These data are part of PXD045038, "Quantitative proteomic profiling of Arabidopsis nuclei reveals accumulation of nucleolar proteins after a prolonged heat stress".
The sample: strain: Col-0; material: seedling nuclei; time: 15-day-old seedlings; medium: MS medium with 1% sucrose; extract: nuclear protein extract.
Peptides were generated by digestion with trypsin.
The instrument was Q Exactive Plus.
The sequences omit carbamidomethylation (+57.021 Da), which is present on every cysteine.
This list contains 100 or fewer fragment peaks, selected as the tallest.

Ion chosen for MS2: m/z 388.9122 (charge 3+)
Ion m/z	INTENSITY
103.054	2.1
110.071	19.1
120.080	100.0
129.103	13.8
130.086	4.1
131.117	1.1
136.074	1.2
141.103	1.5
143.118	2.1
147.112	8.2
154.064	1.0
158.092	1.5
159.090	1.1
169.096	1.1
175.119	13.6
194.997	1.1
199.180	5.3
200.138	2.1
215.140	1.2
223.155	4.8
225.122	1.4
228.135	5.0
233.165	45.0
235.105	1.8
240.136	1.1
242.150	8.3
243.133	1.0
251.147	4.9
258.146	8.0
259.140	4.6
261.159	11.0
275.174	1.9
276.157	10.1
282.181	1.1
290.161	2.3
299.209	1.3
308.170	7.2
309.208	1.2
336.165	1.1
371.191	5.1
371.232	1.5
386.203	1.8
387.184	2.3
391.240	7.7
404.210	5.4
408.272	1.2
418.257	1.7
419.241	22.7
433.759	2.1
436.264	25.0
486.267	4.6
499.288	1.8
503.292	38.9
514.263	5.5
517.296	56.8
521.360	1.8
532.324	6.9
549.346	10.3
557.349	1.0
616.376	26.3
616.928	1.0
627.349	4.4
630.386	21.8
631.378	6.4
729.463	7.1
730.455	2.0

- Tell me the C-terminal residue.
  Arginine, i.e. R.

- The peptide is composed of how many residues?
  Residues: 10.

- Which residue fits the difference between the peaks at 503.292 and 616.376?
  Gap: 113.084 | Match: leucine or isoleucine (L/I) | Residue mass: 113.084

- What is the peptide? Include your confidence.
  KGIHIINLTR, 99%

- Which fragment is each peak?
  110.071,immonium H
141.103,b3-H2O++
158.092,y1-NH3
169.096,b2-NH3
175.119,y1
259.140,y2-NH3
275.174,b5++
282.181,b3-NH3
299.209,b3
308.170,GIH internal
408.272,a4
418.257,b4-H2O
419.241,b4-NH3
433.759,y7++
436.264,b4
486.267,y4-NH3
503.292,y4
532.324,b5-NH3
549.346,b5
616.376,y5
729.463,y6

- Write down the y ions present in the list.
  y1, y4, y5, y6 and y7.

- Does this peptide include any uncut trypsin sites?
  1, namely after K1.

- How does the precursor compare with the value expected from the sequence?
  Calculation gives m/z 388.9119, hence an error of +0.8 ppm.